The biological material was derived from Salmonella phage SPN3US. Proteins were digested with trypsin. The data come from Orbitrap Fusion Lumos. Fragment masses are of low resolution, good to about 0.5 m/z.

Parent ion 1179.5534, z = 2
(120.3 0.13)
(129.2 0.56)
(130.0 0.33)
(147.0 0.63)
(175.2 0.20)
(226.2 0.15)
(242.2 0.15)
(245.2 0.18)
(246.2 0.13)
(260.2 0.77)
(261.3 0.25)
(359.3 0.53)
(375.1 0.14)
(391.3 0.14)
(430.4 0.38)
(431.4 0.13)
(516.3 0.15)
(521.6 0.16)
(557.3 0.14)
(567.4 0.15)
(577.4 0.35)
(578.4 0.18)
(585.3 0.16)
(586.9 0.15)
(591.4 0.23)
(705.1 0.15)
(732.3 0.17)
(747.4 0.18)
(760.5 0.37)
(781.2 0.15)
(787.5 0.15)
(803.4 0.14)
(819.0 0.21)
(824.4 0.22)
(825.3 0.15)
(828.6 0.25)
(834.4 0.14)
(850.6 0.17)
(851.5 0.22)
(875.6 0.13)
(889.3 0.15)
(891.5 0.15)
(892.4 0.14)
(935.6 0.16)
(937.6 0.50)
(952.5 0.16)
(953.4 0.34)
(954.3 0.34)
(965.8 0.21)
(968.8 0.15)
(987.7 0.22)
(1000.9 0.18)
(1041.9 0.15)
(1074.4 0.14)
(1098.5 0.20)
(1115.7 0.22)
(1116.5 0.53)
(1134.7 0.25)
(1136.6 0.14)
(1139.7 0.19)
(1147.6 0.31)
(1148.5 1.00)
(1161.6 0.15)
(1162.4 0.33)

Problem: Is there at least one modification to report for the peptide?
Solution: Yes, this peptide has oxidation on M2 and oxidation on M9.

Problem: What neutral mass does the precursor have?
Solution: Multiplying (m/z − 1.00728) by 2 gives a neutral mass of 2357.092 Da.

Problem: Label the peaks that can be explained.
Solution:
260.2 y2
147.0 y1
129.2 y1-18
359.3 y3
430.4 y4
577.4 y5
953.4 b7
824.4 b6
578.4 y5 13C
850.6 y8
825.3 b6 13C
242.2 y2-18
1161.6 y11
431.4 y4 13C
120.3 immonium F

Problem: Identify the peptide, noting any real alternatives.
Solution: EM(ox)FREDEPM(ox)PLTSGEFAVLK (very high)

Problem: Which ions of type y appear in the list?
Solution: y1, y2, y3, y4, y5, y8 and y11.

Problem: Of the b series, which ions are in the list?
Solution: b6 and b7.

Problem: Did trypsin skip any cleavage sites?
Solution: After R4; 1 in total.